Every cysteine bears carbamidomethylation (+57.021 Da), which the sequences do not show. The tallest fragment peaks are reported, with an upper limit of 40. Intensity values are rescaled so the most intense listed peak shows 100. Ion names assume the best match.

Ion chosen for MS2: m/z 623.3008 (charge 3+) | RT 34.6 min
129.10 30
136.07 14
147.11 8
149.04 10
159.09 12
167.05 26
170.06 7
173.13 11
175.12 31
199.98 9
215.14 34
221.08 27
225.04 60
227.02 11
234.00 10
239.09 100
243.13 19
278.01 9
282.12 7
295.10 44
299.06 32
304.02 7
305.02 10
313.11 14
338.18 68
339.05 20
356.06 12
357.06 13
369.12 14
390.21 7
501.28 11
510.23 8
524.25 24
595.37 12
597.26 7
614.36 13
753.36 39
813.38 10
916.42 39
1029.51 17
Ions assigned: y1 (175.12); y3 (390.21); y6 (753.36); y7 (916.42); y8 (1029.51); y14^2 (813.38); b2 (243.13); a2 (215.14); internal-SGH (282.12); Imm-Y (136.07)
Call: LESLDSGHIYPHENTR, probable
Mass error: -2.9 ppm
Intensity explained: 25%
Cleavages seen: 6 of 15
Protein match: DUF1015 domain-containing protein (NITMOv2_3738, A0A0K2GH05)
Location: 120-135
Species: Nitrospira moscoviensis
Observed mass: 1866.881 Da

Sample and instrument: Sample: Nitrospira moscoviensis. Sample conditions: run type: fraction series; strain: M-1; genome: NZ_CP011801.1; material: cells; medium: NOB mineral salts medium with nitrite; setting: membrane bioreactor, steady state; extract: soluble protein fraction, high pH reversed-phase fractionated; fraction: high pH fraction 3. Digestion was done with trypsin. The spectra were recorded on Q Exactive.